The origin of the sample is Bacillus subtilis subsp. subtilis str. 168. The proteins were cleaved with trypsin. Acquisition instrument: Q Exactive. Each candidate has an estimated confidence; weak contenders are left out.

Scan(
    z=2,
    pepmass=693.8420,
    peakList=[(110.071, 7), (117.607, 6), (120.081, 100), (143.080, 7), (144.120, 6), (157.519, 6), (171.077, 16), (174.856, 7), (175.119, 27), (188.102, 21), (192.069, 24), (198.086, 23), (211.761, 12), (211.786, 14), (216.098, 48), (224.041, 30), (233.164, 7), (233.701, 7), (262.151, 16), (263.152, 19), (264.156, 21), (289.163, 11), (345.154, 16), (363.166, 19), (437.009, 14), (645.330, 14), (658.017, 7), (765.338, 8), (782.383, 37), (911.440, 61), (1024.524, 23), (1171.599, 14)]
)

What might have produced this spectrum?
NTFIEHNEINR
Match confidence: 99%

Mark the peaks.
y1 = 175.119 | y2 = 289.163 | y5 = 645.330 | y6 = 782.383 | y7 = 911.440 | y8 = 1024.524 | y9 = 1171.599 | b2 = 216.098 | b3 = 363.166 | b2-H2O = 198.086 | b3-H2O = 345.154 | a2 = 188.102 | immonium H = 110.071 | immonium F = 120.081

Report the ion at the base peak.
The identity of the m/z 120.081 peak is immonium F: the immonium ion of phenylalanine.

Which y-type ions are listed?
y1, y2, y5, y6, y7, y8 and y9.

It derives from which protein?
Ribonuclease J1 (rnjA, Q45493), residues 277 to 287.

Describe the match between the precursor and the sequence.
m/z calculated: 693.8417. Resulting error: +0.5 ppm.